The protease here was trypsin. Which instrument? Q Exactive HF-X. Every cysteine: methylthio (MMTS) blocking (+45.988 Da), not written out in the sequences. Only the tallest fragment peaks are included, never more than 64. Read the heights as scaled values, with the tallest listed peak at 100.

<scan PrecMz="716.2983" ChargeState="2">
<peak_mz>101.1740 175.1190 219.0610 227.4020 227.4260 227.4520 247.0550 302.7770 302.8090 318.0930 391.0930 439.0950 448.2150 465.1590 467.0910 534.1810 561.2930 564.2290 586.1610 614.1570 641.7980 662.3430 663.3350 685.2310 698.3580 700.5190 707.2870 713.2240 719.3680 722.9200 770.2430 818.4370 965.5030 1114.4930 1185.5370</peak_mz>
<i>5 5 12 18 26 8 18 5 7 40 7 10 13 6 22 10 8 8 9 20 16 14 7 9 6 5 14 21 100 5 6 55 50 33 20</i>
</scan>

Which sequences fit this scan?
- CPACFVGTITGDR	0.99

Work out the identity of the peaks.
y7 at 719.3680 | y8 at 818.4370 | y9 at 965.5030 | b3 at 318.0930 | y10 at 1114.4930 | b4 at 467.0910 | b6 at 713.2240 | b5 at 614.1570 | y11 at 1185.5370 | b2 at 247.0550 | y12 2+ at 641.7980 | y6 at 662.3430 | prec-H2O 2+ at 707.2870 | y4 at 448.2150 | a2 at 219.0610 | a4 at 439.0950 | a5 at 586.1610 | a6 at 685.2310 | int PACFV at 564.2290 | y5 at 561.2930 | b7 at 770.2430 | int PACF at 465.1590 | y1 at 175.1190

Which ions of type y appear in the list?
y1, y4, y5, y6, y7, y8, y9, y10, y11 and y12.

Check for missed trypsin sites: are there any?
No.